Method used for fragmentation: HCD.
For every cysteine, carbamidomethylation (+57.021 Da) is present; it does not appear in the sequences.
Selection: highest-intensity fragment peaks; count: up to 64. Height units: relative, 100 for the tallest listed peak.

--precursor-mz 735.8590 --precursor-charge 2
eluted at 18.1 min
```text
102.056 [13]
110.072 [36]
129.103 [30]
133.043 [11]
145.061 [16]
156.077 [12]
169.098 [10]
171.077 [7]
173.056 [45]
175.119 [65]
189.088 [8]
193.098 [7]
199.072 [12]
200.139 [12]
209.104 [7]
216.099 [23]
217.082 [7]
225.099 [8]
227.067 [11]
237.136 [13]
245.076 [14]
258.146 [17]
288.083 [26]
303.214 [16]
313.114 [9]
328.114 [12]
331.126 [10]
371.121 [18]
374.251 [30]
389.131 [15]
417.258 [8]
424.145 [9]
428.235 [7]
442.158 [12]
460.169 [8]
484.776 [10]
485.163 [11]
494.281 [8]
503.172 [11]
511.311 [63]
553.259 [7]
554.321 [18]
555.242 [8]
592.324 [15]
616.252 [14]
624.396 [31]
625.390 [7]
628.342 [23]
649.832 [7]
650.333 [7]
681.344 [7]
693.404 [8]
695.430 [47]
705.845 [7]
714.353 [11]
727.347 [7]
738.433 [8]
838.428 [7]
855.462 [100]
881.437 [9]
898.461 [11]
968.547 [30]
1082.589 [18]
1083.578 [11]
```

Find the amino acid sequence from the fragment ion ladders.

For the precursor at m/z 735.8590 in charge state 2+, the neutral mass is 1469.703 Da.

y series, C-terminal residue first, counted from water plus a proton (19.018):
y1 175.119: +156.101 = R
y2 303.214: +128.095 = K
y3 374.251: +71.037 = A
y4 511.311: +137.060 = H
y5 624.396: +113.085 = L/I
y6 695.430: +71.034 = A
y7 855.462: +160.032 = C(+57.02)
y8 968.547: +113.085 = L/I
y9 1082.589: +114.042 = N
Taking the last y ion from MH+ leaves 388.12 = an open gap

b ions in order from the N-terminus, measured from a proton (1.007):
b(n) 173.056: +172.049 = tentatively D + G, order unknown
b(n) 288.083: +115.027 = D
b(n) 389.131: +101.048 = T
b(n) 503.172: +114.041 = N
b(n) 616.252: +113.080 = L/I

Sequence with mass gaps: (172.049 Da)DTNLCALHAKR. I and L are not distinguished.

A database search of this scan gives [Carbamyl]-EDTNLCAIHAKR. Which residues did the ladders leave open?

The gap of 172.049 is [Carbamyl]-E, calculated 172.048.
Peptide mass: 1469.705 Da (calculated).

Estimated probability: 0.99
Ion assignments: 102.056 [immonium E], 110.072 [immonium H], 133.043 [immonium C(cam)], 145.061 [a1], 173.056 [b1], 175.119 [y1], 189.088 [int DT-CO], 199.072 [int DT-H2O], 200.139 [int AK], 209.104 [int HA], 216.099 [int TN], 217.082 [int DT], 288.083 [b2], 303.214 [y2], 313.114 [int DTN-H2O], 331.126 [int DTN], 371.121 [b3-H2O], 374.251 [y3], 389.131 [b3], 428.235 [y7++], 484.776 [y8++], 485.163 [b4-H2O], 494.281 [y4-NH3], 503.172 [b4], 511.311 [y4], 592.324 [y10++], 616.252 [b5], 624.396 [y5], 649.832 [y11++], 650.333 [y11++ isotope], 695.430 [y6], 727.347 [p-NH3++], 838.428 [y7-NH3], 855.462 [y7], 968.547 [y8], 1082.589 [y9]